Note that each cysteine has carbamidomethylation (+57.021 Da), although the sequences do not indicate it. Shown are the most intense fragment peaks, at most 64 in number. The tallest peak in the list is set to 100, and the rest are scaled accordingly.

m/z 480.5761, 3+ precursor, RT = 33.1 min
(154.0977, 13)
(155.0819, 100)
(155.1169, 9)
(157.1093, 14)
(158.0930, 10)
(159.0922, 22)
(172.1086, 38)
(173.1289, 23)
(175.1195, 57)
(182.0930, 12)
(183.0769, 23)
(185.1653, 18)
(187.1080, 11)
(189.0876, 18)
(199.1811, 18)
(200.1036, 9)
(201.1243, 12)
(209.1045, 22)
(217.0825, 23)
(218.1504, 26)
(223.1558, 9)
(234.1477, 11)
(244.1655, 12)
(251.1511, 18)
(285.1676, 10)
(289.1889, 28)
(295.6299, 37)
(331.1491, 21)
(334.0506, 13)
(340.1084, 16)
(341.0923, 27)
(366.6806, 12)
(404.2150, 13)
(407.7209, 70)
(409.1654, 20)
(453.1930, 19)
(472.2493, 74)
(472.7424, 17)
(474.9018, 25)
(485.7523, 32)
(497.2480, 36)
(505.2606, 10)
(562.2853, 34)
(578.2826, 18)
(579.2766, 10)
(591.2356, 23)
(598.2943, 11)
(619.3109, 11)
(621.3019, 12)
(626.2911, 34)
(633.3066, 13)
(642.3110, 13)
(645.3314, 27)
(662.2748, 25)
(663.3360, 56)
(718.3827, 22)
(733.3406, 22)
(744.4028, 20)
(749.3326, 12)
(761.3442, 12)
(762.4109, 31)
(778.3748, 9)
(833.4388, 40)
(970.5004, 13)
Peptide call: RQPDEWRPAER
Confidence: 99%
Molecular formula: C61H94N22O19 | Intensity explained: 28% | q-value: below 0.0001 | Observed mass: 1438.706 Da | Order not fixed by the main ion series: P3-D4, W6-R7, P8-E10
Peak labels:
(154.0977, 13) unassigned
(155.0819, 100) unassigned
(155.1169, 9) unassigned
(157.1093, 14) y1-H2O
(158.0930, 10) y1-NH3
(159.0922, 22) immonium W
(172.1086, 38) unassigned
(173.1289, 23) unassigned
(175.1195, 57) y1
(182.0930, 12) unassigned
(183.0769, 23) unassigned
(185.1653, 18) unassigned
(187.1080, 11) unassigned
(189.0876, 18) unassigned
(199.1811, 18) unassigned
(200.1036, 9) unassigned
(201.1243, 12) unassigned
(209.1045, 22) unassigned
(217.0825, 23) unassigned
(218.1504, 26) unassigned
(223.1558, 9) unassigned
(234.1477, 11) unassigned
(244.1655, 12) unassigned
(251.1511, 18) unassigned
(285.1676, 10) b2
(289.1889, 28) unassigned
(295.6299, 37) unassigned
(331.1491, 21) unassigned
(334.0506, 13) unassigned
(340.1084, 16) unassigned
(341.0923, 27) unassigned
(366.6806, 12) unassigned
(404.2150, 13) unassigned
(407.7209, 70) y6^2+
(409.1654, 20) unassigned
(453.1930, 19) unassigned
(472.2493, 74) y4
(472.7424, 17) unassigned
(474.9018, 25) parent-NH3^3+
(485.7523, 32) unassigned
(497.2480, 36) b4
(505.2606, 10) unassigned
(562.2853, 34) unassigned
(578.2826, 18) y9^2+
(579.2766, 10) unassigned
(591.2356, 23) unassigned
(598.2943, 11) a5
(619.3109, 11) unassigned
(621.3019, 12) unassigned
(626.2911, 34) b5
(633.3066, 13) b10^2+
(642.3110, 13) y10^2+
(645.3314, 27) unassigned
(662.2748, 25) unassigned
(663.3360, 56) unassigned
(718.3827, 22) unassigned
(733.3406, 22) unassigned
(744.4028, 20) unassigned
(749.3326, 12) unassigned
(761.3442, 12) unassigned
(762.4109, 31) unassigned
(778.3748, 9) unassigned
(833.4388, 40) unassigned
(970.5004, 13) unassigned

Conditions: In terms of species, the sample is from Bombyx mori. Sample details: material: whole animal; time: pupa, day 3 post-pupation; stage: pupa. Enzyme: trypsin. Mass spectrometer Orbitrap Exploris 480, fragmentation HCD.